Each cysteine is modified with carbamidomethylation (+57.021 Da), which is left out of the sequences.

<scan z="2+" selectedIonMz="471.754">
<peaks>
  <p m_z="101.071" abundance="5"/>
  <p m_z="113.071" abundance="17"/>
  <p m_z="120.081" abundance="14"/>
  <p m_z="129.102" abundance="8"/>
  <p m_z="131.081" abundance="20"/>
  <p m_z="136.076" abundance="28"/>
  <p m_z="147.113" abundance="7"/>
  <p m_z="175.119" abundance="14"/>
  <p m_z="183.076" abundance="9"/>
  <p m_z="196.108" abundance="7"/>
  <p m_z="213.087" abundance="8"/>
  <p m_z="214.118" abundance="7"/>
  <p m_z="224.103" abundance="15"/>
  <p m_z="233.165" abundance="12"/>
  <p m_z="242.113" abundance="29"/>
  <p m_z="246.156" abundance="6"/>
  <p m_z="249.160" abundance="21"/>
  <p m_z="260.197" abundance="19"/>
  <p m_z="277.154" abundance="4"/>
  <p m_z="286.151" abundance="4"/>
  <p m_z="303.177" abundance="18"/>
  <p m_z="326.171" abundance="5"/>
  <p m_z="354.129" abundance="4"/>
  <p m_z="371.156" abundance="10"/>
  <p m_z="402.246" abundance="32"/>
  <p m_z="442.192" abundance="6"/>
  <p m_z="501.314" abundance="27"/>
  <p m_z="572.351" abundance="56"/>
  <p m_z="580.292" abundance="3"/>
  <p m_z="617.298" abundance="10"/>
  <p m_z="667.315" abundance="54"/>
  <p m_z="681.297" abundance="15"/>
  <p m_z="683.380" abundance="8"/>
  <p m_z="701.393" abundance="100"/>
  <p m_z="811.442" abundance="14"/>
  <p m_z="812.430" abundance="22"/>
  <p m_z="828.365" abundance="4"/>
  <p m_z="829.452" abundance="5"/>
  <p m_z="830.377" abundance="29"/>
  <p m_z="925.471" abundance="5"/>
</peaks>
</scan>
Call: [+26.0157]-SQQQQGLK (confidence 0.85)
PTMs: an acetaldehyde adduct on the N-terminus
Share of listed intensity explained: 32%
Backbone bonds with an ion: 4 of 7
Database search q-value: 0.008
Neutral mass: 941.493 Da
Stretches of unproven order: Q3-G6
Marked peaks:
101.071: Q immonium
129.102: y1-H2O
147.113: y1
214.118: a2
224.103: b2-H2O
242.113: b2
260.197: y2
701.393: y6
812.430: y7-NH3
829.452: y7

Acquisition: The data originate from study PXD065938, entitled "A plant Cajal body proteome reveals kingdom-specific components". Source organism: Nicotiana benthamiana. Conditions of this sample: material: leaf nuclear fractions and isolated Cajal bodies; extract: fluorescence-activated sorted nuclei and particles, crosslink reversed; method: label-free, Orbitrap Exploris 480, top20 HCD; pooled peak list. Proteins were subjected to digestion with trypsin. Processing: isotope clusters collapsed and converted to charge 1; other peaks left as measured.